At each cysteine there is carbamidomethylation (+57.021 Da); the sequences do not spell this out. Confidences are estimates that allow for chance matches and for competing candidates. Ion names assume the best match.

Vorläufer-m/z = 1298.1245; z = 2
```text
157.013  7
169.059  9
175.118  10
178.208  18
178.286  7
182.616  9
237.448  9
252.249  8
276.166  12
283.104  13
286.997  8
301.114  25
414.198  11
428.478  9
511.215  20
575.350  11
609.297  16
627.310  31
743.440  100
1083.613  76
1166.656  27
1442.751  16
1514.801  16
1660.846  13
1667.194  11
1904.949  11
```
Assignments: 175.118 = y1+ | 575.350 = y5+ | 743.440 = y7+ | 1083.613 = y11+ | 301.114 = b3+ | 414.198 = b4+ | 627.310 = b6+ | 1166.656 = y12-CH4SO+ | 169.059 = b2-H2O+ | 283.104 = b3-H2O+ | 511.215 = b5-NH3+ | 609.297 = b6-H2O+
Candidate peptides:
1) (ac)-SGNLNVDEFAFEM(ox)PSGVPASLLSR (unlikely)

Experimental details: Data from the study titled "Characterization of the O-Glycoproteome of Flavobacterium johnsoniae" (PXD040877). The biological source of the sample is Flavobacterium johnsoniae UW101. Recorded for this sample: strain: UW101; extract: SDS-PAGE gel bands, trypsin digest. Protein digestion was performed with trypsin. The spectra were recorded on Orbitrap Fusion Lumos.